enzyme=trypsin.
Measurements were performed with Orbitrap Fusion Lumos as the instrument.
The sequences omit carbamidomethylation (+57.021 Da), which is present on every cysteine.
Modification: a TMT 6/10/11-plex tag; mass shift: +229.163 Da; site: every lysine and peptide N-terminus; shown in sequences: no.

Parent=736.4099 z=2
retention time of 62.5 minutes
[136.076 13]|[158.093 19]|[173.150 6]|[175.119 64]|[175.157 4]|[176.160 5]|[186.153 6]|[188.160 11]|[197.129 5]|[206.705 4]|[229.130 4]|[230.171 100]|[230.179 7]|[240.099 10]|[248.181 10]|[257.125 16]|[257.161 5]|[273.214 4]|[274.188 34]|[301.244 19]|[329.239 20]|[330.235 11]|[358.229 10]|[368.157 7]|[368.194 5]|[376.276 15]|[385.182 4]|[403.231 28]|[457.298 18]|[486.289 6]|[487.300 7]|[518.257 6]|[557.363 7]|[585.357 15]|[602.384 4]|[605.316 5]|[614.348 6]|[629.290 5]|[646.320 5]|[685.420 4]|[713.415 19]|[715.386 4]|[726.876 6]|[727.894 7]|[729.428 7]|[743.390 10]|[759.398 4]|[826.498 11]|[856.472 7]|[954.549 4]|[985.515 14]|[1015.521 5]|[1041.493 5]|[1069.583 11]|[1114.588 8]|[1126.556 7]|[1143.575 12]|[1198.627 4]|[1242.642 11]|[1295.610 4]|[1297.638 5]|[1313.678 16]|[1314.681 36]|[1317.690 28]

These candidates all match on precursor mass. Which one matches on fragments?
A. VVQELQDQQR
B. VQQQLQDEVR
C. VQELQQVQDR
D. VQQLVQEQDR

Result: B, VQQQLQDEVR. Per candidate, the matched b and y ions number 4 for A, 15 for B, 5 for C and 6 for D.

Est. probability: 99%
Annotation: 230.171: cleaved tag, 175.119: y1, 274.188: y2, 403.231: y3, 329.239: b1, 301.244: a1, 713.415: b4, 158.093: y1-NH3, 457.298: b2, 257.125: int. QQ, 585.357: b3, 1143.575: y9, 1069.583: b7, 826.498: b5, 1126.556: y9-NH3, 557.363: a3, 727.894: p-NH3^2, 518.257: y4, 646.320: y5, 629.290: y5-NH3, 257.161: y2-NH3, 1015.521: y8, 685.420: a4, 759.398: y6, 385.182: int. QQQ, 1198.627: b8, 229.130: int. QQ-CO